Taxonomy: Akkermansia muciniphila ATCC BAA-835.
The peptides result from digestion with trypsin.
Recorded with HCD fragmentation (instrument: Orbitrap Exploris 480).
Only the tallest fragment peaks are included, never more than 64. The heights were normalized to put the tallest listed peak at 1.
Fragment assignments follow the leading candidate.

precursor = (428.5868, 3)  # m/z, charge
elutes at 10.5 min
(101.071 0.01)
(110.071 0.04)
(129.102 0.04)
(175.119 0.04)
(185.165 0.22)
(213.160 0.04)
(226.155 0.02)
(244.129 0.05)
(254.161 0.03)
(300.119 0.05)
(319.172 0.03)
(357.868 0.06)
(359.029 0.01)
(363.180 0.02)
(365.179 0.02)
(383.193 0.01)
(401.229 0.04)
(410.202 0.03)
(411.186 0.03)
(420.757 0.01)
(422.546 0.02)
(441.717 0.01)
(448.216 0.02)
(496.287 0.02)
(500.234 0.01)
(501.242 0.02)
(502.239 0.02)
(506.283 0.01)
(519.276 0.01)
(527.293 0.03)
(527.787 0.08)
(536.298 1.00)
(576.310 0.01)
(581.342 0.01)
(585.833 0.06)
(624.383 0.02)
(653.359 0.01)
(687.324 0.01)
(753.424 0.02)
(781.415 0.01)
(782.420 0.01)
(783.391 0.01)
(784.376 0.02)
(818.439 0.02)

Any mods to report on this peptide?
Modifications to report: none.

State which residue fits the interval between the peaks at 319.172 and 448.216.
The spacing comes out at 129.044. That corresponds to glutamate (E), residue mass 129.043.

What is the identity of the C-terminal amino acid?
Arginine, written R.

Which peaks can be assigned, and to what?
175.119 y1, 319.172 y3, 448.216 y4, 576.310 y5, 818.439 y7, 536.298 y9^2, 357.868 y9^3, 585.833 y10^2, 213.160 b2, 527.293 y9-H2O^2, 527.787 y9-NH3^2, 185.165 a2, 254.161 int PR, 496.287 int PRLE, 624.383 int PRLEK, 753.424 int PRLEKE

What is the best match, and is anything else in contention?
LVPRLEKEGSR
Confidence in the match: 99%